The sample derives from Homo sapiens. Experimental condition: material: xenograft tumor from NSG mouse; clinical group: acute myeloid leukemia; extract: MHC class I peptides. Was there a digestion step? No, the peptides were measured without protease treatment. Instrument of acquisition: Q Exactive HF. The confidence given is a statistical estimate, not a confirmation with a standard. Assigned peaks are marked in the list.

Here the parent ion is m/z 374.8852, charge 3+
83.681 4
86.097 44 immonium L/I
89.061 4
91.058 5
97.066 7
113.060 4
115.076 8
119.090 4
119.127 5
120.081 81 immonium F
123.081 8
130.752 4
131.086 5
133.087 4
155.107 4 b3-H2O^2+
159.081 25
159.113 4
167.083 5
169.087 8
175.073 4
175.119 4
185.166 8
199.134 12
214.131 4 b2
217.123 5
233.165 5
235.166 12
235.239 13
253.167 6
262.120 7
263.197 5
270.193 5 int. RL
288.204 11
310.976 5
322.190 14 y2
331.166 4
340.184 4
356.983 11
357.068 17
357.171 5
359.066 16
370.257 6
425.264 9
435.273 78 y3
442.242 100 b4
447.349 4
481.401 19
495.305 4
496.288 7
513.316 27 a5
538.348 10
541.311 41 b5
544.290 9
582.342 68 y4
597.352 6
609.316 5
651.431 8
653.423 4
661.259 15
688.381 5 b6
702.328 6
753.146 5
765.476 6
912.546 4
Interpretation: GRLDVFLRF
Match confidence: near certain
Alternative assignments: none found
Modifications: none | Formula: C53H83N15O12 | Error: -0.7 ppm | Backbone bonds with an ion: 5 of 8 | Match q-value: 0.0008 | Protein: NLR family CARD domain-containing protein 3 (NLRC3, Q7RTR2) | Taxon: Homo sapiens | Residues the ladder does not order: G1-R2, L3-D4, R8-F9